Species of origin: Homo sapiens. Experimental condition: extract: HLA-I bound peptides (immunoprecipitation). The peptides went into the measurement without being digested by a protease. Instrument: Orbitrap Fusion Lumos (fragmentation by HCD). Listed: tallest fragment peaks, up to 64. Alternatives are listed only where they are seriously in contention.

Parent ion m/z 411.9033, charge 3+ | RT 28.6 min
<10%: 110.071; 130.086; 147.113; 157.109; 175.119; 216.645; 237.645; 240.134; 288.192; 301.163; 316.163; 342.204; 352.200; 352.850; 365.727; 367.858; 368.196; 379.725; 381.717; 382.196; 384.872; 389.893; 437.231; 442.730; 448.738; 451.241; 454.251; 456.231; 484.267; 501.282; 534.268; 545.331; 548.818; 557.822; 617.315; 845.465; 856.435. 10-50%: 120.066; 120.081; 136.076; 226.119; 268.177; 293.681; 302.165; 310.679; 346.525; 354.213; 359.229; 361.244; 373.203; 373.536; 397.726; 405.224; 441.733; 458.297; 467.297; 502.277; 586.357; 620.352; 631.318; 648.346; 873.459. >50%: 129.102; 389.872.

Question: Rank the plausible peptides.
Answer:
1. KRFSEPQKLT (prob. 0.99)

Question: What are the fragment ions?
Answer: 120.066 (y1), 120.081 (imm F), 268.177 (b2-17), 293.681 (y5(2+)), 316.163 (b5-17(2+)), 354.213 (internal PQK), 361.244 (y3), 373.203 (b6(2+)), 437.231 (b7(2+)), 467.297 (internal PQKL), 501.282 (b8(2+)), 502.277 (b4-17), 548.818 (b9-18(2+)), 557.822 (b9(2+)), 586.357 (y5), 620.352 (a5), 631.318 (b5-17), 648.346 (b5), 845.465 (a7), 856.435 (b7-17), 873.459 (b7)

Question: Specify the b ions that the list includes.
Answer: b5, b6, b7, b8 and b9.